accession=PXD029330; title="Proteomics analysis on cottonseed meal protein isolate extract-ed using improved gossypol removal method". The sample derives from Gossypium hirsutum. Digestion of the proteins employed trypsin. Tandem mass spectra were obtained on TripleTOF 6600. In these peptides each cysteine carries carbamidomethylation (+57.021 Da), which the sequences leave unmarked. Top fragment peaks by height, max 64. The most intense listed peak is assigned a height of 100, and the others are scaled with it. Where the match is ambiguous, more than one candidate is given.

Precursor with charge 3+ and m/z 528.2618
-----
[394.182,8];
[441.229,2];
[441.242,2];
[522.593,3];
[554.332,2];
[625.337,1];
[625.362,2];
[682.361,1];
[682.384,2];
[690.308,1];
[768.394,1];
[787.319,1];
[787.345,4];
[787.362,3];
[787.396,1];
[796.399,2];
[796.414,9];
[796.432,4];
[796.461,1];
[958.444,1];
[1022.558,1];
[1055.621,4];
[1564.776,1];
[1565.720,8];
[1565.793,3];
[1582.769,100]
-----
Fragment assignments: y5 at 690.308, y6 +P at 787.362, y6^2+ at 394.182, b3 +RFH at 441.242, b5 +LA at 625.362, b6 +G at 682.384, b7 +N at 796.414, parent-NH3^3+ at 522.593
Match: RFHLAGNPEEEQR 0.90
Precursor error: -0.8 ppm; Intensity explained: 18%; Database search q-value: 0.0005; Precursor neutral mass: 1581.764 Da